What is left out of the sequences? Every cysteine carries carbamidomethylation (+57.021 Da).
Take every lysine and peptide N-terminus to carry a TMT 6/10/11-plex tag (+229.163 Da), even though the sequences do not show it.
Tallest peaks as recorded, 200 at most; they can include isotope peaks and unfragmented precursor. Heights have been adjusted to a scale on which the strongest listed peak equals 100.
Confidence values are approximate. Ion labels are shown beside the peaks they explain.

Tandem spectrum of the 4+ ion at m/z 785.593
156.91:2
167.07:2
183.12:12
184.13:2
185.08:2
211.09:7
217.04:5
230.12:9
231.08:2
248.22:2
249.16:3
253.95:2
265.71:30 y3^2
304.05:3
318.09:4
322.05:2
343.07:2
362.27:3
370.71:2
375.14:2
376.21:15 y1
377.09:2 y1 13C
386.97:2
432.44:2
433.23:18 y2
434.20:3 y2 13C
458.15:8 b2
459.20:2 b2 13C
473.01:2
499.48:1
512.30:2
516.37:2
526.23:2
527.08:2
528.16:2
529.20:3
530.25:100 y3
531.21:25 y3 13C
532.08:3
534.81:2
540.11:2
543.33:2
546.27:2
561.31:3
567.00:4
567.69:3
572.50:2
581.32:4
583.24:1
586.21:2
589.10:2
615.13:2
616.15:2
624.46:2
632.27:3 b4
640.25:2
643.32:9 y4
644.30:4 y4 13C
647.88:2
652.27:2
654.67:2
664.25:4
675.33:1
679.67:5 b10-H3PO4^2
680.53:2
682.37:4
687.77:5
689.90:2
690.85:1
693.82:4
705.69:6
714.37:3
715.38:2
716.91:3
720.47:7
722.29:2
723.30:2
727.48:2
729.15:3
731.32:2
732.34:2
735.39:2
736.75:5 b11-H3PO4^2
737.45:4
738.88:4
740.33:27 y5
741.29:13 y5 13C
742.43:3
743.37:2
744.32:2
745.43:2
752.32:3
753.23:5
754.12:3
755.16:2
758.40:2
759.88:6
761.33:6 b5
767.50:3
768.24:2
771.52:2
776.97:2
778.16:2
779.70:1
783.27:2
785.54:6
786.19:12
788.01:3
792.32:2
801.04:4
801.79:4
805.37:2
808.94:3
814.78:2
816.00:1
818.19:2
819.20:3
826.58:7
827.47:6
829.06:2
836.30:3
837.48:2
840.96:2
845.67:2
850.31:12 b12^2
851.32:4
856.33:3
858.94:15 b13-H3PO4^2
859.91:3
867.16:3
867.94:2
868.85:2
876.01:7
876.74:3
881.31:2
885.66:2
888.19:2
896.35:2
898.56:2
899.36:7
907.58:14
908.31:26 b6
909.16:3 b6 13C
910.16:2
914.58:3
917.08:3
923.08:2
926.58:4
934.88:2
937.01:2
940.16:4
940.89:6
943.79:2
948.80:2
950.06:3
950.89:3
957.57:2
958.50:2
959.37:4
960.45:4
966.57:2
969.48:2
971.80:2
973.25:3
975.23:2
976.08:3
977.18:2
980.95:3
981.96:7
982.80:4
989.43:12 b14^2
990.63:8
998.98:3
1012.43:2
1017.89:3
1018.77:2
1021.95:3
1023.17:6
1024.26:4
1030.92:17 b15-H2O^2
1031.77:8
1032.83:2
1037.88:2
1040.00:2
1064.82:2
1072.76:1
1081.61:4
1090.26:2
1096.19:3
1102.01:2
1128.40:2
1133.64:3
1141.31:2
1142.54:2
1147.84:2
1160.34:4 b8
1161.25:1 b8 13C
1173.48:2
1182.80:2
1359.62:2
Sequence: LDSSEM[Oxidation]DHS[Phospho]ENEDYTM[Oxidation]SSPLPGK 0.98
Mods: oxidation on M6, phosphorylation on S9 and oxidation on M16; Calculated monoisotopic mass: 3138.3452 Da; Bond coverage: 12 of 22; Source protein: Sister chromatid cohesion protein PDS5 homolog B (PDS5B, Q9NTI5); Taxon: Homo sapiens; Neutral mass: 3138.343 Da

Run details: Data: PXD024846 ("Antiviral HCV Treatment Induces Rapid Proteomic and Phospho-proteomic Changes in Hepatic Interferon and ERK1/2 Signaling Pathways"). Sample origin: Homo sapiens. Sample conditions: material: liver biopsy; clinical group: chronic hepatitis C virus infection; treatment: before and after direct-acting antiviral therapy mixed in TMT plex. Instrument for these spectra: Orbitrap Fusion. Fragment m/z values are accurate only to about 0.5.